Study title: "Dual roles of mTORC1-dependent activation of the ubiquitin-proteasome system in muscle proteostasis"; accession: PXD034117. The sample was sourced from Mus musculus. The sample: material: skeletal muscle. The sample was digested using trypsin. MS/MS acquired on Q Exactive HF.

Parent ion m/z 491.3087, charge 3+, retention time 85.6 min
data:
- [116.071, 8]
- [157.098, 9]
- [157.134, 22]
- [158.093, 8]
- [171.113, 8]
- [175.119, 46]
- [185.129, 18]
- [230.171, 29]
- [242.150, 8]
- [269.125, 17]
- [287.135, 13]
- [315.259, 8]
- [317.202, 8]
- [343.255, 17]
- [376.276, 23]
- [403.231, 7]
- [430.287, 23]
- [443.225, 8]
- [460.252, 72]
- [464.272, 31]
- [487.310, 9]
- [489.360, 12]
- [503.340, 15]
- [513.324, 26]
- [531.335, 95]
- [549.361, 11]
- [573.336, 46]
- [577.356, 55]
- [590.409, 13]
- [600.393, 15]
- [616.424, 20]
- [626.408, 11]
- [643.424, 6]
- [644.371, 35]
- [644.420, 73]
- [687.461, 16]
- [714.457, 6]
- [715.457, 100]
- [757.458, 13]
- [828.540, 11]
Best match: (tmt)-LSTIALALGVER
Chance of being right: 99%
Lower-ranked matches: none
PTMs: a TMT 6/10/11-plex tag on the N-terminus
Formula: C63[13C]4H119N16[15N]O19
Matched intensity: 78%
Bonds covered: 10 of 11
Measured neutral mass: 1470.904 Da
Stretches of unproven order: V10-E11
Ions assigned: 175.119 [y1], 403.231 [y3], 460.252 [y4], 573.336 [y5], 644.371 [y6], 757.458 [y7], 343.255 [b1], 430.287 [b2], 531.335 [b3], 644.420 [b4], 715.457 [b5], 828.540 [b6], 158.093 [y1-17], 287.135 [y2-17], 443.225 [y4-17], 513.324 [b3-18], 626.408 [b4-18], 315.259 [a1], 503.340 [a3], 616.424 [a4], 687.461 [a5], 157.098 [internal-GV], 157.134 [internal-IA-28], 171.113 [internal-LG], 185.129 [internal-IA], 242.150 [internal-ALG], 230.171 [tag ion]